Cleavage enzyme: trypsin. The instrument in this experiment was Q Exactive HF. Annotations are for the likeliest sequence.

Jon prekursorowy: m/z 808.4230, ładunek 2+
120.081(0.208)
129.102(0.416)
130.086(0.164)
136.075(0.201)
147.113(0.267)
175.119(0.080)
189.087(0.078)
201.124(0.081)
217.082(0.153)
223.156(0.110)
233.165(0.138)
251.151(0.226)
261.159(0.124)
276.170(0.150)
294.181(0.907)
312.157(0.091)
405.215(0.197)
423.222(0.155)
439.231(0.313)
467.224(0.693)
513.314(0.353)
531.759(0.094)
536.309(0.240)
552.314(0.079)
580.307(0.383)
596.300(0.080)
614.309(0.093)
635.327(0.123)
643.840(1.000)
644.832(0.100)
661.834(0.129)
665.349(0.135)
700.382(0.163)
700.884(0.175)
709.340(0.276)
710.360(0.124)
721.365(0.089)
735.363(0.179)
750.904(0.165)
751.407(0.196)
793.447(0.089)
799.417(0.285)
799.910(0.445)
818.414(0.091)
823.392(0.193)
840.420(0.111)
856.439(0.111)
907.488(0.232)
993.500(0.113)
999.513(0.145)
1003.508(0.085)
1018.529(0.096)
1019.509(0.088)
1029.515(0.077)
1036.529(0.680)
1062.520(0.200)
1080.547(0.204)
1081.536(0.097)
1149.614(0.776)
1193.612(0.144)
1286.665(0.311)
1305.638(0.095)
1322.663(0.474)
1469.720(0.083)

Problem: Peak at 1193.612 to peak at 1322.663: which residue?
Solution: The peaks are 129.051 apart, matching glutamate (E) with residue mass 129.043.

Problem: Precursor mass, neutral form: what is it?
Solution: The expression (m/z − 1.00728) × 2 evaluates to 1614.831 Da.

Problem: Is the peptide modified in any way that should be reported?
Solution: None to report.

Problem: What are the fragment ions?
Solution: y1 147.113; y2 294.181; y3 423.222; y4 536.309; y5 665.349; y6 793.447; y7 907.488; y8 1036.529; y9 1149.614; y10 1286.665; y10++ 643.840; y11++ 700.382; y12++ 750.904; b2 217.082; b4 467.224; b5 580.307; b7 823.392; b10 1193.612; b11 1322.663; b11++ 661.834; b12 1469.720; b12++ 735.363; y1-H2O 129.102; y1-NH3 130.086; y2-H2O 276.170; y3-H2O 405.215; y8-H2O 1018.529; y8-NH3 1019.509; y10-NH3++ 635.327; b3-H2O 312.157; b9-H2O 1062.520; b9-H2O++ 531.759; b11-NH3 1305.638; a2 189.087; a4 439.231; a5 552.314; precursor-H2O++ 799.417; precursor-NH3++ 799.910; LH-CO internal 223.156; LH internal 251.151; immonium F 120.081; y11++ M+1 700.884; y12++ M+1 751.407

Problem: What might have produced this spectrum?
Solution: DTLHLENKELEFK (confident)

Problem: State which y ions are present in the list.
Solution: y1, y2, y3, y4, y5, y6, y7, y8, y9, y10, y11 and y12.

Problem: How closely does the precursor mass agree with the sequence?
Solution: That is an error of +3.8 ppm, since the calculated m/z is 808.4199.

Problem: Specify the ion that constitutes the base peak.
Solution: The ion observed at m/z 643.840 is y10++. It represents the last 10 residues (HLENKELEFK), charge 2+.